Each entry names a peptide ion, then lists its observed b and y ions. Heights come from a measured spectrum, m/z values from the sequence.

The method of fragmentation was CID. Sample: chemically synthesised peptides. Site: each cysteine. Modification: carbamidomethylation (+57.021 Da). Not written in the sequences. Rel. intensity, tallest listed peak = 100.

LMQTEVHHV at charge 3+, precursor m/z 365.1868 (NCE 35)
118.086 3 "y1", 128.076 1 "y2²⁺", 245.132 28 "b2", 246.140 24 "y4²⁺", 255.145 4 "y2",
310.661 3 "y5²⁺", 361.185 1 "y6²⁺", 373.190 3 "b3", 392.204 12 "y3", 420.208 1 "b7²⁺",
425.214 97 "y7²⁺", 474.238 4 "b4", 488.737 16 "b8²⁺", 490.735 100 "y8²⁺", 491.272 61 "y4",
603.281 5 "b5", 620.315 3 "y5", 702.349 1 "b6", 721.363 6 "y6", 839.408 1 "b7",
849.421 1 "y7"

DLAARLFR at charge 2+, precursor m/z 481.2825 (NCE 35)
175.119 4 "y1", 229.118 3 "b2", 264.150 1 "b5²⁺", 296.190 1 "y4²⁺", 300.155 2 "b3",
320.692 1 "b6²⁺", 322.187 2 "y2", 331.708 1 "y5²⁺", 367.227 4 "y6²⁺", 371.193 1 "b4",
394.227 1 "b7²⁺", 423.769 100 "y7²⁺", 435.271 3 "y3", 527.294 2 "b5", 591.373 1 "y4",
640.378 1 "b6", 662.410 1 "y5", 733.447 1 "y6", 787.446 8 "b7"

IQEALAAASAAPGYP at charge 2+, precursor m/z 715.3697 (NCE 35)
242.150 1 "b2", 279.134 3 "y2", 336.155 1 "y3", 371.193 1 "b3", 433.208 97 "y4",
442.230 3 "b4", 504.245 37 "y5", 555.314 14 "b5", 575.282 7 "y6", 626.351 32 "b6",
662.314 59 "y7", 697.388 77 "b7", 733.352 30 "y8", 768.425 73 "b8", 804.389 22 "y9",
855.457 12 "b9", 875.426 12 "y10", 926.494 28 "b10", 988.510 3 "y11", 997.531 100 "b11",
1059.547 2 "y12", 1094.584 1 "b12", 1151.605 4 "b13", 1188.589 1 "y13", 1314.669 59 "b14",
1316.648 1 "y14"

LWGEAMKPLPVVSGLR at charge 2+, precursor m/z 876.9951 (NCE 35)
288.203 1 "y2", 300.171 2 "b2", 345.224 1 "y3", 357.192 1 "b3", 432.257 2 "y4",
457.234 1 "b8²⁺", 469.295 1 "y9²⁺", 486.235 2 "b4", 531.325 2 "y5", 533.343 2 "y10²⁺",
557.272 3 "b5", 562.302 1 "b10²⁺", 611.836 1 "b11²⁺", 630.393 1 "y6", 634.381 3 "y12²⁺",
661.370 2 "b12²⁺", 688.312 12 "b6", 698.903 1 "y13²⁺", 727.413 22 "y14²⁺", 727.446 22 "y7",
733.397 2 "b14²⁺", 816.407 7 "b7", 820.453 7 "y15²⁺", 840.530 8 "y8", 913.460 1 "b8",
937.583 100 "y9", 1026.544 4 "b9", 1065.678 20 "y10", 1123.597 1 "b10", 1196.718 11 "y11",
1222.665 2 "b11", 1267.755 6 "y12", 1321.734 2 "b12", 1396.798 1 "y13", 1408.766 1 "b13",
1453.820 2 "y14", 1465.787 1 "b14", 1578.871 2 "b15"

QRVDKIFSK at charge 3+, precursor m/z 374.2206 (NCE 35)
117.576 1 "y2²⁺", 143.087 1 "b2²⁺", 147.113 18 "y1", 191.110 1 "y3²⁺", 192.621 1 "b3²⁺",
234.145 28 "y2", 247.652 46 "y4²⁺", 250.135 3 "b4²⁺", 285.167 7 "b2", 311.700 47 "y5²⁺",
314.182 12 "b5²⁺", 381.213 100 "y3", 384.235 4 "b3", 418.747 6 "y7²⁺", 444.259 9 "b7²⁺",
487.775 32 "b8²⁺", 494.297 67 "y4", 496.798 61 "y8²⁺", 499.262 58 "b4", 622.392 10 "y5",
627.357 46 "b5", 737.419 1 "y6", 740.441 2 "b6", 836.488 1 "y7", 887.510 1 "b7"

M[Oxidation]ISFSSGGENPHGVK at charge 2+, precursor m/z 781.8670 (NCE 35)
246.181 1 "y2", 261.127 20 "b2", 303.203 22 "y3", 348.159 16 "b3", 419.214 1 "y8²⁺",
440.262 9 "y4", 447.725 2 "y9²⁺", 491.241 3 "y10²⁺", 495.227 9 "b4", 534.757 6 "y11²⁺",
537.314 56 "y5", 582.259 9 "b5", 608.291 8 "y12²⁺", 651.357 73 "y6", 651.807 73 "y13²⁺",
659.280 3 "b13²⁺", 669.291 100 "b6", 708.814 15 "b14²⁺", 726.313 6 "b7", 837.421 31 "y8",
894.443 70 "y9", 912.377 21 "b9", 981.475 77 "y10", 1026.420 20 "b10", 1068.507 99 "y11",
1123.472 3 "b11", 1215.575 50 "y12", 1260.531 25 "b12", 1302.607 63 "y13", 1317.553 4 "b13",
1415.691 2 "y14", 1416.621 20 "b14"

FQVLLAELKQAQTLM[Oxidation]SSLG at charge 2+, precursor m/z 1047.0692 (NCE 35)
363.187 3 "y4", 375.203 4 "b3", 488.287 5 "b4", 510.223 27 "y5", 521.818 1 "b9²⁺",
590.306 1 "y11²⁺", 601.371 11 "b5", 621.366 3 "b11²⁺", 623.307 14 "y6", 672.408 14 "b6",
685.396 2 "b12²⁺", 711.369 2 "y13²⁺", 724.355 28 "y7", 735.919 5 "b13²⁺", 792.461 9 "b14²⁺",
801.451 29 "b7", 803.429 5 "y15²⁺", 852.413 33 "y8", 865.979 88 "b15²⁺", 909.495 43 "b16²⁺",
909.506 43 "y17²⁺", 914.535 57 "b8", 923.450 18 "y9", 973.535 8 "y18²⁺", 1051.509 1 "y10",
1170.688 25 "b10", 1179.604 30 "y11", 1241.725 82 "b11", 1292.688 14 "y12", 1369.784 100 "b12",
1421.730 12 "y13", 1470.832 29 "b13", 1492.768 13 "y14", 1583.916 66 "b14", 1605.852 5 "y15",
1718.936 2 "y16", 1730.951 7 "b15", 1817.983 2 "b16", 1818.004 2 "y17", 1946.063 1 "y18"